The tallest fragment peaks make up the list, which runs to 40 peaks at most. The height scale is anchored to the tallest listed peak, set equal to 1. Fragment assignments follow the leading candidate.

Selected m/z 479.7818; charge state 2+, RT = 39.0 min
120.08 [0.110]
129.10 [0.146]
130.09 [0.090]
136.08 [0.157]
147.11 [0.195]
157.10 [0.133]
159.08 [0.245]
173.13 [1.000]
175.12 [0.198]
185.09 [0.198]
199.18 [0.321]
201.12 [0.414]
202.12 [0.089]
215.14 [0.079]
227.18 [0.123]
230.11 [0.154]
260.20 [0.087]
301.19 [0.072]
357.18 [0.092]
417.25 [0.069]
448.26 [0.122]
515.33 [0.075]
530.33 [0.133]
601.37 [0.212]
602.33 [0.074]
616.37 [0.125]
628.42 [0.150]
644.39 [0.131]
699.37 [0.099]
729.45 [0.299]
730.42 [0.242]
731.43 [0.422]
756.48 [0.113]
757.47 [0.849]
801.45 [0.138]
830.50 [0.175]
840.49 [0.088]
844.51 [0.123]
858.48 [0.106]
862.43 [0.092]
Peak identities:
* 729.45 = y6
* 147.11 = y1
* 830.50 = y7
* 230.11 = b2
* 129.10 = y1-H2O
* 616.37 = y5
* 699.37 = b6
* 130.09 = y1-NH3
* 260.20 = y2
Top candidate: (+57.02)-ATLDQLLK
Reliability: 0.80

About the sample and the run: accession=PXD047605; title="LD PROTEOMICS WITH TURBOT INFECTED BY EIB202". Species sampled: Scophthalmus maximus. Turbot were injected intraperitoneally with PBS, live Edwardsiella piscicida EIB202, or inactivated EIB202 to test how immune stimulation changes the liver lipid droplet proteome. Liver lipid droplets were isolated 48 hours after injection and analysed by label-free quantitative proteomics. Sample details: material: liver lipid droplets; time: 48 hours post-injection; treatment: PBS injection (control). The protease here was trypsin. Which instrument and fragmentation? Q Exactive HF and HCD.